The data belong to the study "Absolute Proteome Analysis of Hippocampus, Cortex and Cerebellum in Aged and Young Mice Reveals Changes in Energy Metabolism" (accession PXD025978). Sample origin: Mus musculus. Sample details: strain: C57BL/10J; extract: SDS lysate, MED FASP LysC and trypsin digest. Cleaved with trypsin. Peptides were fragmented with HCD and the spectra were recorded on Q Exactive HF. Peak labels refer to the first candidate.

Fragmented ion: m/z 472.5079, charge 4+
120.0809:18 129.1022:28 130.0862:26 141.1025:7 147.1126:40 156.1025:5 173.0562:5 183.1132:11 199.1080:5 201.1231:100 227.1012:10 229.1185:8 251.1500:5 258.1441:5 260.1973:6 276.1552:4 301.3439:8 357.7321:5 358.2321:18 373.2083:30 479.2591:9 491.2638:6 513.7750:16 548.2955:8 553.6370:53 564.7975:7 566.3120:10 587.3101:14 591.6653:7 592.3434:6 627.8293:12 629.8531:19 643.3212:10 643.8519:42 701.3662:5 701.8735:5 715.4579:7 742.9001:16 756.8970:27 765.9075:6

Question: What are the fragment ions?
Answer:
147.1126 y1 +K
276.1552 y2 +E
373.2083 y3 +P
566.3120 y9^2
553.6370 y14^3
229.1185 b2 +DL
643.3212 b6
627.8293 b11^2
701.3662 b12^2 +F
129.1022 y1-H2O
130.0862 y1-NH3
258.1441 y2-H2O
201.1231 a2
199.1080 internal PE-CO
227.1012 internal PE
120.0809 F immonium
701.8735 b12^2 13C

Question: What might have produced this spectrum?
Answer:
  DLSRGNINLRDFLPEK (0.99)

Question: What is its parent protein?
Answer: 480-kDa ankyrinG (Ank3, W6PPR4), residues 2354 to 2369.